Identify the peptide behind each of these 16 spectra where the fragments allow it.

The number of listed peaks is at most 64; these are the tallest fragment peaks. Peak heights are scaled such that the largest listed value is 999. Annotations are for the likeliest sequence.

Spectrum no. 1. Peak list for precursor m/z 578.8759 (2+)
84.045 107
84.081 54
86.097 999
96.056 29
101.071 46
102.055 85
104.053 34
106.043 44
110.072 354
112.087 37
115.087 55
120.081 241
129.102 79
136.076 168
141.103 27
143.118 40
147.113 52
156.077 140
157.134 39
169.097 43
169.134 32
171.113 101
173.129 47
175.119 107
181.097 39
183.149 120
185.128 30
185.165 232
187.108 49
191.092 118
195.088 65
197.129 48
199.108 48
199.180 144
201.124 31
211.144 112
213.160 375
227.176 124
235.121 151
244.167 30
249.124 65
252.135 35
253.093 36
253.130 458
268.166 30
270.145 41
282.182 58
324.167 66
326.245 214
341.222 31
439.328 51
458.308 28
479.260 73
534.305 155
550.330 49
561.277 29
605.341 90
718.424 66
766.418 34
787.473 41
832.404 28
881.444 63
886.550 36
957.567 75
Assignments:
| m/z | ion |
|---|---|
| 156.08 | y1 |
| 253.13 | y2 |
| 324.17 | y3 |
| 534.31 | y5 |
| 605.34 | y6 |
| 718.42 | y7 |
| 213.16 | b2 |
| 326.25 | b3 |
| 439.33 | b4 |
| 235.12 | y2-H2O |
| 185.17 | a2 |
| 141.10 | int. AP-CO |
| 157.13 | int. IA-CO |
| 169.10 | int. AP |
| 183.15 | int. PL-CO |
| 185.13 | int. IA |
| 199.18 | int. LL-CO |
| 211.14 | int. PL |
| 227.18 | int. LL |
| 282.18 | int. IAP |
| 86.10 | Imm-L/I |
| 110.07 | Imm-H |
Peptide call: LVLLIAPLAPH
ID confidence: 0.99
Theoretical neutral mass: 1155.7380 Da | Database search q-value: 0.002 | Organism: Streptomyces rimosus | Precursor neutral mass: 1155.737 Da

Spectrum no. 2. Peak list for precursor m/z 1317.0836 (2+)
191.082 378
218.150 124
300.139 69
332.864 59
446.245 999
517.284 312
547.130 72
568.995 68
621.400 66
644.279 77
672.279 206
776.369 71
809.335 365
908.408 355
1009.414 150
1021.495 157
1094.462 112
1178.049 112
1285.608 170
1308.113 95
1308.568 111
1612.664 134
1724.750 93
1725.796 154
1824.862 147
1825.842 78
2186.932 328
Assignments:
| m/z | ion |
|---|---|
| 218.15 | y2 |
| 446.25 | y4 |
| 517.28 | y5 |
| 776.37 | y7 |
| 1612.66 | y15 |
| 1824.86 | y17 |
| 1178.05 | y22++ |
| 672.28 | b6 |
| 809.34 | b7 |
| 908.41 | b8 |
| 1021.50 | b9 |
| 1009.41 | b18++ |
| 1094.46 | b20++ |
| 1724.75 | b16-H2O |
| 644.28 | a6 |
| 1308.57 | p-NH3++ |
| 300.14 | int. APM |
Peptide call: YDAANHHVISNASC(+57.02)TTN(+0.98)C(+57.02)VAPMAK
ID confidence: 0.65
Next best: YDAANHHVISN(+0.98)ASC(+57.02)TTNC(+57.02)VAPMAK 0.20; none of these 0.15
Organism: Streptomyces rimosus | Precursor neutral mass: 2632.153 Da

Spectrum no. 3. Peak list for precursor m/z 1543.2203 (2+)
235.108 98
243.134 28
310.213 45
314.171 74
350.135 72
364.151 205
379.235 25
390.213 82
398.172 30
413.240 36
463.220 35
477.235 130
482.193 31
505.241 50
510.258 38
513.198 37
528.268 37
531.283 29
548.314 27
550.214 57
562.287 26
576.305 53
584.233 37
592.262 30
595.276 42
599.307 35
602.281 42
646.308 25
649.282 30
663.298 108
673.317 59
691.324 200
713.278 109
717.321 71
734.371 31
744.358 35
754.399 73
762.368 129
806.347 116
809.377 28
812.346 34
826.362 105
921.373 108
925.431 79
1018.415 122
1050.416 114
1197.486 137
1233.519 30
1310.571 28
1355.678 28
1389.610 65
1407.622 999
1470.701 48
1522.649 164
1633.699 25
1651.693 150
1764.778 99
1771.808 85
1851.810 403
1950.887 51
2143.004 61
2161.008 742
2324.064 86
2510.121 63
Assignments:
| m/z | ion |
|---|---|
| 390.21 | y3 |
| 505.24 | y4 |
| 806.35 | y6 |
| 921.37 | y7 |
| 1050.42 | y8 |
| 1197.49 | y9 |
| 1310.57 | y10 |
| 1407.62 | y11 |
| 1522.65 | y12 |
| 1651.69 | y13 |
| 1764.78 | y14 |
| 1851.81 | y15 |
| 1950.89 | y16 |
| 2161.01 | y18 |
| 2324.06 | y19 |
| 2510.12 | y21 |
| 235.11 | b2 |
| 364.15 | b3 |
| 477.24 | b4 |
| 576.31 | b5 |
| 691.32 | b6 |
| 762.37 | b7 |
| 925.43 | b8 |
| 1389.61 | y11-H2O |
| 2143.00 | y18-H2O |
| 673.32 | b6-H2O |
| 744.36 | b7-H2O |
| 734.37 | a7 |
| 243.13 | int. EL |
| 310.21 | int. PLV |
| 314.17 | int. AEL |
| 350.14 | int. DAY |
| 413.24 | int. AELV |
| 602.28 | int. PLFED |
Peptide call: YAELVDAYPLVSIEDPLFEDDWDGWK
ID confidence: 0.99
Theoretical neutral mass: 3084.4281 Da | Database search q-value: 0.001 | Organism: Streptomyces rimosus | Precursor neutral mass: 3084.426 Da

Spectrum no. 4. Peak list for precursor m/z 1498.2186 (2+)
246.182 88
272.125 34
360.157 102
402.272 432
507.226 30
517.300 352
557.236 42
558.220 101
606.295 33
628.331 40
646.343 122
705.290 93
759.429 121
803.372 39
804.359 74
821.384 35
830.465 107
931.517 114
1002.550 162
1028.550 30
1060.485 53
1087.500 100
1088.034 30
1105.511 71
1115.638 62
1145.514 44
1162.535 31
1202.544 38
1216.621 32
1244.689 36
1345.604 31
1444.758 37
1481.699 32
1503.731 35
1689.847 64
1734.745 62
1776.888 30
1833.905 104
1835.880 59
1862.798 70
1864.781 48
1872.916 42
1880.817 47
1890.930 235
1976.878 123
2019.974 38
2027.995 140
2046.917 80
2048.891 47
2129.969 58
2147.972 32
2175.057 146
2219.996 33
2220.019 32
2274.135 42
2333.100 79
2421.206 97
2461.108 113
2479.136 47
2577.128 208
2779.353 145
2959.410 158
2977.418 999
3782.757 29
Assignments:
| m/z | ion |
|---|---|
| 246.18 | y2 |
| 402.27 | y4 |
| 517.30 | y5 |
| 646.34 | y6 |
| 759.43 | y7 |
| 830.47 | y8 |
| 931.52 | y9 |
| 1002.55 | y10 |
| 1115.64 | y11 |
| 1244.69 | y12 |
| 1444.76 | y14 |
| 1689.85 | y17 |
| 1776.89 | y18 |
| 1833.91 | y19 |
| 1890.93 | y20 |
| 2028.00 | y21 |
| 2175.06 | y22 |
| 1088.03 | y22++ |
| 2274.14 | y23 |
| 2421.21 | y24 |
| 821.38 | b7 |
| 1105.51 | b9 |
| 1162.54 | b10 |
| 1880.82 | b18 |
| 2479.14 | b24 |
| 628.33 | y6-H2O |
| 1872.92 | y20-H2O |
| 557.24 | b5-H2O |
| 558.22 | b5-NH3 |
| 705.29 | b6-NH3 |
| 803.37 | b7-H2O |
| 804.36 | b7-NH3 |
| 1087.50 | b9-H2O |
| 1145.51 | b10-NH3 |
| 1345.60 | b13-H2O |
| 1734.75 | b17-NH3 |
| 1862.80 | b18-H2O |
| 1976.88 | b19-NH3 |
| 2046.92 | b20-H2O |
| 2147.97 | b21-H2O |
| 2220.00 | b22-NH3 |
| 2333.10 | b23-NH3 |
| 2577.13 | b25-NH3 |
| 272.13 | int. N(+0.98)GV |
| 360.16 | int. PFD |
| 507.23 | int. PFDF |
| 606.30 | int. PFDFV |
Peptide call: QSPFDFVFHGGSGSTAEEIATALEN(+0.98)GVVK
ID confidence: 0.99
Theoretical neutral mass: 2994.4247 Da | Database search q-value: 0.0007 | Organism: Streptomyces rimosus | Precursor neutral mass: 2994.423 Da

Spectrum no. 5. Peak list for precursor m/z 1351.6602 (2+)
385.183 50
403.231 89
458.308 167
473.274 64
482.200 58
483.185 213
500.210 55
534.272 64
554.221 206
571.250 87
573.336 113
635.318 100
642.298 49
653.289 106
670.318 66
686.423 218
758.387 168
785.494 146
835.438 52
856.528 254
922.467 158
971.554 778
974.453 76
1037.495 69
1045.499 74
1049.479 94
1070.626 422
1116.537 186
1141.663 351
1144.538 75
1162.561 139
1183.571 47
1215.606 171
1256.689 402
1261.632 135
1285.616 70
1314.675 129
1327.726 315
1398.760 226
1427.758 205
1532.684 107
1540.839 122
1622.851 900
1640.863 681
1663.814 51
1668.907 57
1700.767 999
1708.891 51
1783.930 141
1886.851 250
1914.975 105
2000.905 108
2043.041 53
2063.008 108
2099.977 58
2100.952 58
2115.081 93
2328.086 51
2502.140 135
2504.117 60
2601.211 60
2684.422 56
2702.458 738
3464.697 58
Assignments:
| m/z | ion |
|---|---|
| 473.27 | y4 |
| 758.39 | y7 |
| 974.45 | y9 |
| 1045.50 | y10 |
| 1116.54 | y11 |
| 1215.61 | y12 |
| 1314.68 | y13 |
| 1427.76 | y14 |
| 1540.84 | y15 |
| 1668.91 | y17 |
| 1783.93 | y18 |
| 1914.98 | y19 |
| 2043.04 | y20 |
| 571.25 | b6-H2O |
| 642.30 | b7-H2O |
Peptide call: N(+0.98)MITGAAQMDGAILVVAATDGPMPQTK
ID confidence: 0.55
Next best: NMITGAAQ(+0.98)MDGAILVVAATDGPMPQTK 0.20; NMITGAAQMDGAILVVAATDGPMPQTK with an M+1 precursor 0.15
Organism: Streptomyces rimosus | Precursor neutral mass: 2701.306 Da

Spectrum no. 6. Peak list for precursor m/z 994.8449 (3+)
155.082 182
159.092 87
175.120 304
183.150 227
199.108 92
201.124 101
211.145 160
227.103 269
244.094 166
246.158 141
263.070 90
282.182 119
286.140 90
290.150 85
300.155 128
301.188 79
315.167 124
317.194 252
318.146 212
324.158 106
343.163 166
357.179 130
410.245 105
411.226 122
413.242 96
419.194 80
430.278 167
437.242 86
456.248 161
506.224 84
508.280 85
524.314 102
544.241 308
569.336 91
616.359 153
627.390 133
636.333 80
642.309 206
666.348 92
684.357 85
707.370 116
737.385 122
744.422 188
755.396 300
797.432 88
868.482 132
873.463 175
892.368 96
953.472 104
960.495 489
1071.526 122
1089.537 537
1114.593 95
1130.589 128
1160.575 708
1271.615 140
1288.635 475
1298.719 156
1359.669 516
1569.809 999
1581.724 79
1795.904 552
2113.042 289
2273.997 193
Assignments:
| m/z | ion |
|---|---|
| 175.12 | y1 |
| 246.16 | y2 |
| 317.19 | y3 |
| 430.28 | y4 |
| 616.36 | y5 |
| 744.42 | y6 |
| 873.46 | y7 |
| 960.50 | y8 |
| 1089.54 | y9 |
| 1160.58 | y10 |
| 1288.64 | y11 |
| 1359.67 | y12 |
| 1569.81 | y14 |
| 1795.90 | y16 |
| 2113.04 | y19 |
| 244.09 | b3 |
| 343.16 | b4 |
| 456.25 | b5 |
| 569.34 | b6 |
| 684.36 | b7 |
| 755.40 | b8 |
| 868.48 | b9 |
| 1071.53 | y9-H2O |
| 1271.62 | y11-NH3 |
| 666.35 | b7-H2O |
| 737.39 | b8-H2O |
| 315.17 | a4 |
| 155.08 | int. PG |
| 183.15 | int. LP-CO |
| 199.11 | int. PE-CO |
| 211.15 | int. LP |
| 227.10 | int. PE |
| 282.18 | int. ALP |
| 286.14 | int. ADV |
| 300.16 | int. LDA |
| 318.15 | int. PGY |
| 324.16 | int. PEP |
| 411.23 | int. EPLA |
| 413.24 | int. LLDA |
| 437.24 | int. PEPL |
| 508.28 | int. PEPLA |
| 544.24 | int. PGYPE |
| 159.09 | Imm-W |
Peptide call: GADVLLDALPGYPEPLAQAESEQWLAAR with an M+2 precursor
ID confidence: 0.99
Theoretical neutral mass: 2979.4978 Da | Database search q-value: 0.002 | Organism: Streptomyces rimosus | Precursor neutral mass: 2981.513 Da (M+2 peak)

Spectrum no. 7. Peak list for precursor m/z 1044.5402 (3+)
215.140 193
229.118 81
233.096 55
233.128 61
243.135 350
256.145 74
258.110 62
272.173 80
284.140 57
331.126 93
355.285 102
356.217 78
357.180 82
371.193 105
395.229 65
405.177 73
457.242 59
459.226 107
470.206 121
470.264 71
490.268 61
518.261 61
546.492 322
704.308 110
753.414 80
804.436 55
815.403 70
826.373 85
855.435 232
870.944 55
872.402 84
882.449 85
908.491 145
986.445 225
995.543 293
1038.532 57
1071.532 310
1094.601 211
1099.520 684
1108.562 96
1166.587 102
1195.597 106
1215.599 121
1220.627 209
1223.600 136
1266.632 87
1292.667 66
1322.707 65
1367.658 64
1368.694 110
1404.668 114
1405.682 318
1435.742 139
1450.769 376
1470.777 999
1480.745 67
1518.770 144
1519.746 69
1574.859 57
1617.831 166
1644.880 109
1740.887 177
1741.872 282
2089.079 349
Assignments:
| m/z | ion |
|---|---|
| 908.49 | y8 |
| 1108.56 | y10 |
| 1195.60 | y11 |
| 1266.63 | y12 |
| 1367.66 | y13 |
| 1480.75 | y14 |
| 1740.89 | y16 |
| 870.94 | y16++ |
| 243.14 | b2 |
| 356.22 | b3 |
| 1435.74 | y27-NH3++ |
| 215.14 | a2 |
Peptide call: IELSSSTETTINLPYITASAEGPLHLDEK with an M+2 precursor
ID confidence: 0.80
Next best: IELSSSTETTIN(+0.98)LPYITASAEGPLHLDEK with an M+1 precursor 0.10
Organism: Streptomyces rimosus | Precursor neutral mass: 3130.599 Da (M+2 peak)

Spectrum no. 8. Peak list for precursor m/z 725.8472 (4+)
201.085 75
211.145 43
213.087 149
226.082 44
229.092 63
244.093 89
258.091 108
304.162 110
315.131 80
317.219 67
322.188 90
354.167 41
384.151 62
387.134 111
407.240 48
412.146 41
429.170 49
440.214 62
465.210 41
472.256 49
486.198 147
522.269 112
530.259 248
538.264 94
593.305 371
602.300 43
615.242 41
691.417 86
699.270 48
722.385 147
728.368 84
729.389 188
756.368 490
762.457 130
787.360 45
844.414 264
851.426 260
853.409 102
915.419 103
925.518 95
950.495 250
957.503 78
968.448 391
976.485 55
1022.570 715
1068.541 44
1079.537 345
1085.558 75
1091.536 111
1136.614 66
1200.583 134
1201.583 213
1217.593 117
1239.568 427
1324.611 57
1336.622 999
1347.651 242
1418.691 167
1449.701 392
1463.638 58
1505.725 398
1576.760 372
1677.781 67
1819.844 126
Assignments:
| m/z | ion |
|---|---|
| 304.16 | y2 |
| 530.26 | y4 |
| 729.39 | y6 |
| 844.41 | y7 |
| 957.50 | y8 |
| 1085.56 | y9 |
| 1200.58 | y10 |
| 1347.65 | y11 |
| 1418.69 | y12 |
| 1505.73 | y13 |
| 1576.76 | y14 |
| 1819.84 | y16 |
| 407.24 | b3 |
| 522.27 | b4 |
| 593.31 | b5 |
| 756.37 | b6 |
| 968.45 | b8 |
| 1324.61 | b11 |
| 1068.54 | y9-NH3 |
| 728.37 | a6 |
| 315.13 | int. NEA |
| 440.21 | int. PDLN |
Peptide call: VLH(+57.02)DAYPDLNEASAFDQIDKAPEER
ID confidence: 0.70
Next best: none of these 0.30
Precursor neutral mass: 2899.360 Da

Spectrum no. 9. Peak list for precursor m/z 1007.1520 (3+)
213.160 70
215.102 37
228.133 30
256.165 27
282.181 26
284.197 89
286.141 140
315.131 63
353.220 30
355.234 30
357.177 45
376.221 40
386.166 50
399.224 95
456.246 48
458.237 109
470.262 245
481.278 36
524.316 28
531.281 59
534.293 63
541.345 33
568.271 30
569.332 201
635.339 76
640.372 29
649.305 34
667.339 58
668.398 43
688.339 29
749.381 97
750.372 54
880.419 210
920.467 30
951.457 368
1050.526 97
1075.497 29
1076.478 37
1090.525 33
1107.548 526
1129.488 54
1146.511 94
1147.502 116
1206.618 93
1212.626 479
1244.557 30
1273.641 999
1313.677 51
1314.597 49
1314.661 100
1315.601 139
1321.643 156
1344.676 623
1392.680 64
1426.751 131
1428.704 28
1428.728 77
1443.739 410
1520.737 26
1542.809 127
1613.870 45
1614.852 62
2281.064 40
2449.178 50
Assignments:
| m/z | ion |
|---|---|
| 376.22 | y4 |
| 534.29 | y6 |
| 635.34 | y7 |
| 749.38 | y8 |
| 880.42 | y9 |
| 951.46 | y10 |
| 1050.53 | y11 |
| 1107.55 | y12 |
| 1206.62 | y13 |
| 1321.64 | y14 |
| 1392.68 | y15 |
| 1520.74 | y16 |
| 213.16 | b2 |
| 284.20 | b3 |
| 688.34 | b7 |
| 1147.50 | b12 |
| 1244.56 | b13 |
| 1315.60 | b14 |
| 1090.53 | y12-NH3 |
| 1129.49 | b12-H2O |
| 228.13 | int. GVA |
| 256.17 | int. ALA |
| 282.18 | int. PAL |
| 286.14 | int. ADV |
| 315.13 | int. QAD |
| 353.22 | int. APAL |
| 386.17 | int. AQAD |
| 481.28 | int. PALAQ |
Peptide call: LVAMTGDGTN(+0.98)DAPALAQADVGVAMNTGTSAAK
ID confidence: 0.80
Next best: LVAMTGDGTNDAPALAQADVGVAMNTGTSAAK with an M+1 precursor 0.10
Precursor neutral mass: 3018.434 Da

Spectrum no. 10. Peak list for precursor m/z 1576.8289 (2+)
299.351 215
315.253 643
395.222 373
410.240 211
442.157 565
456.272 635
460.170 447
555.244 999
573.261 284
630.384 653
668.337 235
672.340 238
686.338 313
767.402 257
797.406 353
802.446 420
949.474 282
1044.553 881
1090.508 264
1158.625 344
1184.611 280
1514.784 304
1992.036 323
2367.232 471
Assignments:
| m/z | ion |
|---|---|
| 630.38 | y6 |
| 802.45 | y8 |
| 1044.55 | y10 |
| 460.17 | b4 |
| 573.26 | b5 |
| 686.34 | b6 |
| 442.16 | b4-H2O |
| 555.24 | b5-H2O |
| 668.34 | b6-H2O |
| 767.40 | b7-H2O |
Peptide call: DDQTILVFDLGGGTFDVSLLEIGDGVVEVK with an M+2 precursor
ID confidence: 0.60
Next best: none of these 0.40
Precursor neutral mass: 3151.643 Da (M+2 peak)

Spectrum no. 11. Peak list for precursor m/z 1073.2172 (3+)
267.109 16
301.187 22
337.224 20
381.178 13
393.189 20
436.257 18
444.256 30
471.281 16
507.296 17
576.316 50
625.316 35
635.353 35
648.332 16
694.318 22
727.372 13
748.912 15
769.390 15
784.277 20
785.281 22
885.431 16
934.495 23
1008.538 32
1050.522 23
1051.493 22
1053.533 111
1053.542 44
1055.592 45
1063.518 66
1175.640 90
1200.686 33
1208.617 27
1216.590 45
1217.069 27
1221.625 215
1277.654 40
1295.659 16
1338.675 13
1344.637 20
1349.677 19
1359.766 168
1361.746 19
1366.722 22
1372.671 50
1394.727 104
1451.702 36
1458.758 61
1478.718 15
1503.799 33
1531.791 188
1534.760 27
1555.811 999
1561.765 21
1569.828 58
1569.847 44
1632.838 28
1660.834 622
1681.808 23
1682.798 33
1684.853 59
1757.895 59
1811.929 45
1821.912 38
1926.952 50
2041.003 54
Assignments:
| m/z | ion |
|---|---|
| 934.50 | y9 |
| 1175.64 | y12 |
| 1458.76 | y15 |
| 1555.81 | y16 |
| 1684.85 | y17 |
| 1821.91 | y18 |
| 1295.66 | b13 |
| 648.33 | b13++ |
| 1394.73 | b14 |
| 1531.79 | b15 |
| 1660.83 | b16 |
| 1757.90 | b17 |
| 2041.00 | b20 |
| 1277.65 | b13-H2O |
| 1503.80 | a15 |
| 1632.84 | a16 |
| 267.11 | int. HE |
| 381.18 | int. PPAD |
Peptide call: VPDRVPGSAVTESVHEPPADGALTSLSTQAAR with an M+2 precursor
ID confidence: 0.90
Theoretical neutral mass: 3214.6218 Da | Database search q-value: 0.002 | Organism: Streptomyces rimosus | Precursor neutral mass: 3216.630 Da (M+2 peak)

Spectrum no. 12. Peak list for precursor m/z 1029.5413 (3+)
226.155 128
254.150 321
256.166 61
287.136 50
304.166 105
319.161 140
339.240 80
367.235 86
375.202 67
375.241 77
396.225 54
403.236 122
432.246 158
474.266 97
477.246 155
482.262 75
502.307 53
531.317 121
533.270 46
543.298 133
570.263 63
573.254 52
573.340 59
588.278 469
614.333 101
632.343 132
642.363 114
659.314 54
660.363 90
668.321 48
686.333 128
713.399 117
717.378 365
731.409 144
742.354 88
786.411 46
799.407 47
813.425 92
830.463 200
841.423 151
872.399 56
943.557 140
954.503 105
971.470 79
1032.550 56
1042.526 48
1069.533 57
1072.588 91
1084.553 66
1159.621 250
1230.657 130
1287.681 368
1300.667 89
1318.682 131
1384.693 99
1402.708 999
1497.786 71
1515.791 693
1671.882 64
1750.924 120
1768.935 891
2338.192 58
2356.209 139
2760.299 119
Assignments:
| m/z | ion |
|---|---|
| 319.16 | y3 |
| 432.25 | y4 |
| 531.32 | y5 |
| 717.38 | y7 |
| 830.46 | y8 |
| 1072.59 | y10 |
| 1159.62 | y11 |
| 1230.66 | y12 |
| 1287.68 | y13 |
| 1402.71 | y14 |
| 1515.79 | y15 |
| 1671.88 | y17 |
| 1768.94 | y18 |
| 2356.21 | y24 |
| 256.17 | b3 |
| 403.24 | b4 |
| 502.31 | b5 |
| 573.34 | b6 |
| 731.41 | b8 |
| 1032.55 | b11 |
| 1318.68 | b14 |
| 1384.69 | y14-H2O |
| 1497.79 | y15-H2O |
| 1750.92 | y18-H2O |
| 2338.19 | y24-H2O |
| 642.36 | b7-H2O |
| 713.40 | b8-H2O |
| 1300.67 | b14-H2O |
| 375.24 | a4 |
| 254.15 | int. PGV |
| 287.14 | int. TGQ |
| 304.17 | int. VGF |
| 367.24 | int. PGVI |
| 375.20 | int. GFVA |
| 482.26 | int. PGVIN(+0.98) |
| 588.28 | int. PGFTGQ |
Peptide call: VVGFVASAPGFTGQPGVIN(+0.98)GASELLGEVLGDK
ID confidence: 0.99
Theoretical neutral mass: 3085.5972 Da | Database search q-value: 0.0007 | Organism: Streptomyces rimosus | Precursor neutral mass: 3085.602 Da

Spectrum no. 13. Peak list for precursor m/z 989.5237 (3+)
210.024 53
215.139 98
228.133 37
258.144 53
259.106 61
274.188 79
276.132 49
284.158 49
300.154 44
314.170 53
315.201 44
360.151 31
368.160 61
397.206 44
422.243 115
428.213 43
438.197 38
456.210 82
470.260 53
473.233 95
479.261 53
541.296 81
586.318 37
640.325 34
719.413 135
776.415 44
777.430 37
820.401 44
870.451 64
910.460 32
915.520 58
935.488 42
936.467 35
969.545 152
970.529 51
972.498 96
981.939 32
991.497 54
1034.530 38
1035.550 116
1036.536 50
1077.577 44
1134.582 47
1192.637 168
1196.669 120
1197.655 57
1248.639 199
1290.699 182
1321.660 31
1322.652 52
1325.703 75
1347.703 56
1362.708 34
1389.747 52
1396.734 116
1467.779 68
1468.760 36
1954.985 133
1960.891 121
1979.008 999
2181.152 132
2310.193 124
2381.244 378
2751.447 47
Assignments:
| m/z | ion |
|---|---|
| 422.24 | y3 |
| 719.41 | y6 |
| 1035.55 | y9 |
| 1290.70 | y12 |
| 1389.75 | y13 |
| 1954.99 | y17 |
| 1034.53 | y18++ |
| 2181.15 | y19 |
| 2310.19 | y20 |
| 2381.24 | y21 |
| 215.14 | b2 |
| 473.23 | b5 |
| 586.32 | b6 |
| 258.14 | y2-NH3 |
| 284.16 | b3-H2O |
| 456.21 | b5-NH3 |
| 640.33 | b7-NH3 |
| 314.17 | int. LAE |
| 360.15 | int. TSGN |
| 428.21 | int. NLAE |
| 470.26 | int. LIDQ |
Peptide call: ITSGNLAELIDQQH(+57.02)VVGVTTNPSIFQK
ID confidence: 0.30
Next best: ITSGNLAELID(+57.02)QQHVVGVTTNPSIFQK 0.10; none of these 0.60
Precursor neutral mass: 2965.549 Da

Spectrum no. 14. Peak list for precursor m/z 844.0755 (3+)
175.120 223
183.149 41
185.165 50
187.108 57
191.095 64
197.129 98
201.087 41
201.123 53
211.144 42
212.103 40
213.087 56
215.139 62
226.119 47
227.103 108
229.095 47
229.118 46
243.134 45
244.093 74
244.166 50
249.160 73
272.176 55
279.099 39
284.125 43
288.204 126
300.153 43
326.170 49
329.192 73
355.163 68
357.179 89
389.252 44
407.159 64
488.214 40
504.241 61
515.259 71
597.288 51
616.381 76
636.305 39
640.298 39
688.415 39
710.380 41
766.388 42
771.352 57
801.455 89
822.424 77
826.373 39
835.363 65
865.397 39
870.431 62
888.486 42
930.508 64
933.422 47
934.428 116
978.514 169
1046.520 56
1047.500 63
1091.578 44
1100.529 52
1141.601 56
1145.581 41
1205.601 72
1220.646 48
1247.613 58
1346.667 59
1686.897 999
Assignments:
| m/z | ion |
|---|---|
| 175.12 | y1 |
| 288.20 | y2 |
| 389.25 | y3 |
| 616.38 | y6 |
| 801.46 | y8 |
| 930.51 | y9 |
| 1205.60 | y12 |
| 279.10 | b2 |
| 407.16 | b3 |
| 766.39 | b6 |
| 1141.60 | y12-CH4SO |
Peptide call: YDQLFVPEFNAGAM(+15.99)ENAGAVTIR with an M+1 precursor
ID confidence: 0.90
Theoretical neutral mass: 2528.2006 Da | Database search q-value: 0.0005 | Organism: Streptomyces rimosus | Precursor neutral mass: 2529.205 Da (M+1 peak)

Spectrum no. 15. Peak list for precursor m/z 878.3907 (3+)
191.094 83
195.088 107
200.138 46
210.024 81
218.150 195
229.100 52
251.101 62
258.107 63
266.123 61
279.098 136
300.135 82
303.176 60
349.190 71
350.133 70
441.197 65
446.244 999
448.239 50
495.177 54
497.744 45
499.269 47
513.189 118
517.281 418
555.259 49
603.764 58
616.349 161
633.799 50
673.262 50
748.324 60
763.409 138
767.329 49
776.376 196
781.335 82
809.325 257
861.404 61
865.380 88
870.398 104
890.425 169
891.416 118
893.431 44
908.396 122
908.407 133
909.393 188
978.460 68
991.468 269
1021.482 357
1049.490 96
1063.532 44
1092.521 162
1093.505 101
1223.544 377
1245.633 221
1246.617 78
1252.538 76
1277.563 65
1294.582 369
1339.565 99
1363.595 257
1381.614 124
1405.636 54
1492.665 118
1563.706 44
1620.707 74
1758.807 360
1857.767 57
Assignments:
| m/z | ion |
|---|---|
| 218.15 | y2 |
| 349.19 | y3 |
| 446.24 | y4 |
| 517.28 | y5 |
| 616.35 | y6 |
| 776.38 | y7 |
| 890.43 | y8 |
| 991.47 | y9 |
| 1092.52 | y10 |
| 1252.54 | y11 |
| 1339.57 | y12 |
| 279.10 | b2 |
| 350.13 | b3 |
| 809.33 | b7 |
| 908.40 | b8 |
| 1021.48 | b9 |
| 1223.54 | b11 |
| 1294.58 | b12 |
| 1381.61 | b13 |
| 1857.77 | b17 |
| 200.14 | y2-H2O |
| 603.76 | b11-NH3++ |
| 1277.56 | b12-NH3 |
| 1363.60 | b13-H2O |
| 251.10 | a2 |
| 781.34 | a7 |
| 229.10 | int. PM |
| 258.11 | int. DAA |
| 300.14 | int. APM |
Peptide call: YDAANHHVISN(+0.98)ASC(+57.02)TTNC(+57.02)VAPMAK
ID confidence: 0.85
Next best: YDAAN(+0.98)HHVISNASC(+57.02)TTNC(+57.02)VAPMAK 0.10
Theoretical neutral mass: 2632.1468 Da | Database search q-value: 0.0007 | Organism: Streptomyces rimosus | Precursor neutral mass: 2632.150 Da

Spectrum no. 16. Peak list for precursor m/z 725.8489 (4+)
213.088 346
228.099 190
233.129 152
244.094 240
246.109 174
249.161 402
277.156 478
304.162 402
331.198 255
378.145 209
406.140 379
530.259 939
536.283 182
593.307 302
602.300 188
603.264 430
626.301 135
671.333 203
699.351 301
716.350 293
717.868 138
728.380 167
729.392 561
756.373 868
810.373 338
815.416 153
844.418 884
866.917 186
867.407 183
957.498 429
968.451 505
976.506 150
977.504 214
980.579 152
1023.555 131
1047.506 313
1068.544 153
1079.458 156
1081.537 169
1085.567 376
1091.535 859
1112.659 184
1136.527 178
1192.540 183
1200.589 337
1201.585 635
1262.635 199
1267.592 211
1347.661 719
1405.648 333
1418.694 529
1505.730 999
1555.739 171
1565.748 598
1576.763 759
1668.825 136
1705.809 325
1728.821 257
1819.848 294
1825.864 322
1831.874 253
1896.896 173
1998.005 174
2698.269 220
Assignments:
| m/z | ion |
|---|---|
| 304.16 | y2 |
| 530.26 | y4 |
| 729.39 | y6 |
| 844.42 | y7 |
| 957.50 | y8 |
| 1085.57 | y9 |
| 1200.59 | y10 |
| 1347.66 | y11 |
| 1418.69 | y12 |
| 1505.73 | y13 |
| 1576.76 | y14 |
| 1705.81 | y15 |
| 1819.85 | y16 |
| 593.31 | b5 |
| 756.37 | b6 |
| 968.45 | b8 |
| 1081.54 | b9 |
| 1068.54 | y9-NH3 |
| 728.38 | a6 |
| 213.09 | int. PD |
| 244.09 | int. NE |
Peptide call: VLH(+57.02)DAYPDLNEASAFDQIDKAPEER
ID confidence: 0.45
Next best: VLHD(+57.02)AYPDLNEASAFDQIDKAPEER 0.15; VLHDAYPD(+57.02)LNEASAFDQIDKAPEER 0.10; none of these 0.30
Precursor neutral mass: 2899.366 Da

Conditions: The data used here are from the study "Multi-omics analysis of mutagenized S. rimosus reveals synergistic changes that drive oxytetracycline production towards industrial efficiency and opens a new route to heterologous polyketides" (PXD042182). Sample: Streptomyces rimosus subsp. rimosus. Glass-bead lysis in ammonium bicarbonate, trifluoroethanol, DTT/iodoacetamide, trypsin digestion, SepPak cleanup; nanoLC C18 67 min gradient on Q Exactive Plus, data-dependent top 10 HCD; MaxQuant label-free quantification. The proteins underwent trypsin digestion. Processing: isotope clusters collapsed and converted to charge 1; other peaks left as measured.